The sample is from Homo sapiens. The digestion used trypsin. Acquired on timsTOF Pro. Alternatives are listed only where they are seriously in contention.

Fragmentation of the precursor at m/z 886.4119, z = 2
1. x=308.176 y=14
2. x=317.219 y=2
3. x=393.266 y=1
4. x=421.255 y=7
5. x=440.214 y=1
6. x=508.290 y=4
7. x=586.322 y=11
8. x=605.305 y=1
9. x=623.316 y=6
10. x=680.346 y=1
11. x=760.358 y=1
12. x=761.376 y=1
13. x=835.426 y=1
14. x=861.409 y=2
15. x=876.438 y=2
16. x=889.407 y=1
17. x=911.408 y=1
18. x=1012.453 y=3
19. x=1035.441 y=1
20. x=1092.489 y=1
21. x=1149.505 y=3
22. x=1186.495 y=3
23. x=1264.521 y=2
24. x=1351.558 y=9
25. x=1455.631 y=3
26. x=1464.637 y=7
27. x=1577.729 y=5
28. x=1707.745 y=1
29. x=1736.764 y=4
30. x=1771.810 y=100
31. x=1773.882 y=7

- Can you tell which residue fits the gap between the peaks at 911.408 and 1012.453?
  The separation is 101.045, consistent with threonine (T) at residue mass 101.048.

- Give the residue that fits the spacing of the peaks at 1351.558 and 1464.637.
  The difference is 113.079, which corresponds to leucine or isoleucine (L/I), residue mass 113.084.

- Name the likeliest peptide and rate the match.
  GHIISDGGC[+71.0371]TC[+71.0371]PGDVAK (prob. 99%)

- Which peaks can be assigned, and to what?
    308.176 b(3)
  317.219 y(3)
  421.255 b(4)
  440.214 internal PGDVA
  508.290 b(5)
  586.322 y(6)
  605.305 b(6)-H2O
  623.316 b(6)
  680.346 b(7)
  760.358 y(7)
  861.409 y(8)
  911.408 b(9)
  1012.453 b(10)
  1035.441 y(9)
  1092.489 y(10)
  1149.505 y(11)
  1186.495 b(11)
  1264.521 y(12)
  1351.558 y(13)
  1464.637 y(14)
  1577.729 y(15)
  1771.810 precursor

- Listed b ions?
  b3, b4, b5, b6, b7, b9, b10 and b11.

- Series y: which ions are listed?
  y3, y6, y7, y8, y9, y10, y11, y12, y13, y14 and y15.

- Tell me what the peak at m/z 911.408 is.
  The annotation at m/z 911.408 is b(9), which stands for the first 9 residues (GHIISDGGC), charge 1+.